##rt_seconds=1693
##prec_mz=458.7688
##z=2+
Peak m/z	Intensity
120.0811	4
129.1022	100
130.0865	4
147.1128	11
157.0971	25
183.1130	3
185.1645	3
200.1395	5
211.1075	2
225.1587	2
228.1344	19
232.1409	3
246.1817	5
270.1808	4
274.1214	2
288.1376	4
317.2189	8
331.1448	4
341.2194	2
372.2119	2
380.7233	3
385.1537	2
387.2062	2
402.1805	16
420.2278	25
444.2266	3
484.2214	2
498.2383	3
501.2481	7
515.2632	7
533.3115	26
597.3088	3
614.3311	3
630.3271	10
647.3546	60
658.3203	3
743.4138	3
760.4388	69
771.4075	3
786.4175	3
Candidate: GVLNICAVK (confidence 0.99)
Calculated monoisotopic mass: 915.5212 Da
Explained intensity: 89%
Bond coverage: 7 of 8
Protein match: Chaperonin GroEL (groEL, B2UKV8)
Protein's organism: Akkermansia muciniphila
Identified fragments:
mz,ion
147.11,y1
246.18,y2
317.22,y3
420.23,y4
533.31,y5
647.35,y6
760.44,y7
380.72,y7^2
157.10,b2
270.18,b3
130.09,y1-NH3
630.33,y6-NH3
743.41,y7-NH3
372.21,y7-NH3^2
129.10,a2
200.14,int LN-CO
228.13,int LN
274.12,int CAV
288.14,int ICA
331.14,int NIC
341.22,int LNI
387.21,int ICAV
402.18,int NICA
444.23,int LNIC

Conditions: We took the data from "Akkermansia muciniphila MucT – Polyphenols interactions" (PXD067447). Organism(s): Akkermansia muciniphila ATCC BAA-835. Enzyme: trypsin. The peptide ions were fragmented by HCD; the mass spectrometer was Orbitrap Exploris 480.